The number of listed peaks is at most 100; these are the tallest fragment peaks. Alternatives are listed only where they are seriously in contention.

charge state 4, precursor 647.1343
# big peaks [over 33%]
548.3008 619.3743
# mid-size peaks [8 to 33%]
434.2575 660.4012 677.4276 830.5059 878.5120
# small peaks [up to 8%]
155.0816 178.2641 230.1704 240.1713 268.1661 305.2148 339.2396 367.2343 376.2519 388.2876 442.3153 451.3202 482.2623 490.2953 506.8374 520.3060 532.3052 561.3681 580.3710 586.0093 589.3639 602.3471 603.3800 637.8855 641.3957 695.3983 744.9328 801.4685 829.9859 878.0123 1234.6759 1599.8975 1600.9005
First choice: (+304.21)-ANVAK(+42.01)PGLVDDFEK(+304.21)K(+304.21)
How sure: probable, 90%
Modifications: a TMTpro tag on the N-terminus, acetylation on K5, a TMTpro tag on K14 and a TMTpro tag on K15; Formula: C99[13C]21H196N22[15N]6O33; Error: +1.3 ppm; Cleavages seen: 14 of 14; From protein: ATP synthase peripheral stalk subunit d, mitochondrial (Atp5pd, Q9DCX2); Taxon: Mus musculus; Precursor neutral mass: 2584.508 Da; Residues whose order the peaks leave open: none
Explained peaks: int. PGL at 268.1661 | whole tag at 305.2148 | int. PGLV at 367.2343 | b1 at 376.2519 | y2++ at 442.3153 | y1 at 451.3202 | int. PGLVD at 482.2623 | b2 at 490.2953 | y3++ at 506.8374 | a3 at 561.3681 | y4++ at 580.3710 | y10+++ at 586.0093 | b3 at 589.3639 | y5++ at 637.8855 | b4 at 660.4012 | y6++ at 695.3983 | y7++ at 744.9328 | y8++ at 801.4685 | y9++ at 829.9859 | b5 at 830.5059 | y10++ at 878.5120

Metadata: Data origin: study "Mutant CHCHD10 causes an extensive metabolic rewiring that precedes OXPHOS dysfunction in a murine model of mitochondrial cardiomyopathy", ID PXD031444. The specimen is from Mus musculus. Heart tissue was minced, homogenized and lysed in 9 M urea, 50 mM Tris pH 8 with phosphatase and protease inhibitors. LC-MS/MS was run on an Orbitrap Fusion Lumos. Sample details: material: heart. Proteins were proteolysed with trypsin. Run on Orbitrap Fusion Lumos, fragmented with HCD.